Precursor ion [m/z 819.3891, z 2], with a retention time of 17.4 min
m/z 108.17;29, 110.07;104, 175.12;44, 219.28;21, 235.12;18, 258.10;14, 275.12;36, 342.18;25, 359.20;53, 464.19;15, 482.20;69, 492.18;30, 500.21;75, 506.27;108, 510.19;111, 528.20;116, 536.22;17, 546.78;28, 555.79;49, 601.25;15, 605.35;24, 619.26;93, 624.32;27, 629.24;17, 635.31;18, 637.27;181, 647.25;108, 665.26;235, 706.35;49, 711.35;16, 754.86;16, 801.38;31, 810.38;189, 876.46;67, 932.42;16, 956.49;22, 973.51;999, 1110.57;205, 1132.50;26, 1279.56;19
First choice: ESSSHHPGIAEFPSR (99%)
Calculated mass: 1636.7594 Da | Error: +2.6 ppm | Bond coverage: 11 of 14 | Taxon: Homo sapiens | Observed mass: 1636.764 Da | Residues the ladder does not order: G8-I9, P13-S14
Peak identities: 973.51 is y9, 665.26 is b6, 1110.57 is y10, 810.38 is parent-H2O++, 637.27 is a6, 528.20 is b5, 510.19 is b5-H2O, 506.27 is y4, 647.25 is b6-H2O, 110.07 is imm H, 500.21 is a5, 876.46 is y8, 359.20 is y3, 706.35 is y6, 555.79 is y10++, 175.12 is y1, 275.12 is int. HH, 546.78 is y10-H2O++, 624.32 is y11++, 1132.50 is b11, 342.18 is y3-NH3, 956.49 is y9-NH3, 1279.56 is b12, 635.31 is y5, 235.12 is int. HP, 754.86 is y14++, 932.42 is b9, 711.35 is y13++

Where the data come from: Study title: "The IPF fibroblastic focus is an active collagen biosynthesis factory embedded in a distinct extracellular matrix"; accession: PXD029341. The specimen is from Homo sapiens. Conditions of this sample: material: lung tissue, laser capture microdissected; clinical group: non-fibrotic control. Peptides were generated by digestion with trypsin. Mass spectrometer: Q Exactive HF. Fragmentation method: HCD.